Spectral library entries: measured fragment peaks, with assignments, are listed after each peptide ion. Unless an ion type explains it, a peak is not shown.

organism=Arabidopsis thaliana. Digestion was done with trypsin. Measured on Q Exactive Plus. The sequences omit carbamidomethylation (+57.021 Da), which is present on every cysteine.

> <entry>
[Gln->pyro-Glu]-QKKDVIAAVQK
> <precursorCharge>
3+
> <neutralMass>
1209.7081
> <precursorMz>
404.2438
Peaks
- 84.045 195 "a1"
- 84.081 448 "imm K-NH3"
- 86.097 1000 "imm L/I"
- 101.071 119 "imm Q"
- 129.102 704 "y1-H2O"
- 130.086 121 "y1-NH3"
- 147.113 282 "y1"
- 240.134 59 "b2"
- 257.161 75 "y2-H2O"
- 258.145 108 "y2-NH3"
- 275.171 71 "y2"
- 445.276 112 "y4"
- 516.314 172 "y5"
- 582.324 101 "b5"
Estimated probability: 0.99

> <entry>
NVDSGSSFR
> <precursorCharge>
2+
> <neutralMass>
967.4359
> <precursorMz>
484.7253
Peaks
- 72.082 320 "imm V"
- 87.056 73 "a1"
- 88.040 264 "imm D"
- 120.080 17 "imm F"
- 175.119 118 "y1"
- 186.124 1000 "a2"
- 197.092 29 "b2-NH3"
- 214.119 172 "b2"
- 215.102 17 "int. VD"
- 305.163 35 "y2-NH3"
- 329.145 37 "b3"
- 409.221 26 "y3"
- 496.255 27 "y4"
- 553.275 96 "y5"
- 640.305 287 "y6"
- 737.320 63 "y7-H2O"
- 738.314 38 "y7-NH3"
- 755.333 804 "y7"
Estimated probability: 0.99

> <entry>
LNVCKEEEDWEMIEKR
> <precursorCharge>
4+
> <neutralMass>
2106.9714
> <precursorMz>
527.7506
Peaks
- 159.091 917 "imm W"
- 175.119 701 "y1"
- 200.140 158 "a2"
- 211.107 242 "b2-NH3"
- 228.133 439 "b2"
- 243.131 134 "int. IE"
- 260.106 140 "int. VC"
- 273.170 161 "y4++"
- 303.213 450 "y2"
- 310.176 164 "b3-NH3"
- 394.206 151 "y6-H2O++"
- 432.253 652 "y3"
- 496.255 250 "y7++"
- 545.340 863 "y4"
- 553.762 183 "y8++"
- 676.376 1000 "y5"
- 738.334 182 "y11-H2O++"
- 787.402 149 "y6-H2O"
- 805.427 591 "y6"
- 811.379 316 "y12++"
Estimated probability: 0.99

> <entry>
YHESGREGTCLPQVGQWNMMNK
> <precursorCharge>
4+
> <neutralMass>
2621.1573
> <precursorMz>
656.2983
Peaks
- 186.087 93 "int. GQ"
- 198.123 81 "int. PQ-CO"
- 217.082 61 "int. ES"
- 226.118 462 "int. PQ"
- 228.134 134 "int. QV"
- 244.129 68 "y2-NH3"
- 261.156 198 "y2"
- 273.135 80 "a2"
- 301.129 575 "b2"
- 325.187 77 "int. PQV"
- 392.196 163 "y3"
- 412.161 62 "b3-H2O"
- 430.172 160 "b3"
- 432.170 62 "int. WNM"
- 523.236 165 "y4"
- 580.232 122 "b10-H2O++"
- 589.238 772 "b10++"
- 637.279 309 "y5"
- 645.780 1000 "b11++"
- 685.305 90 "b12-H2O++"
- 694.309 180 "b12++"
- 758.335 480 "b13++"
- 807.868 66 "b14++"
- 808.367 73 "b14++ 13C"
- 823.358 441 "y6"
- 934.393 91 "y7-NH3"
- 951.416 128 "y7"
- 991.420 158 "y8-NH3"
- 1008.438 461 "y8"
- 1107.504 164 "y9"
- 1177.468 77 "b10"
- 1262.555 96 "a11"
- 1290.552 287 "b11"
Estimated probability: 0.99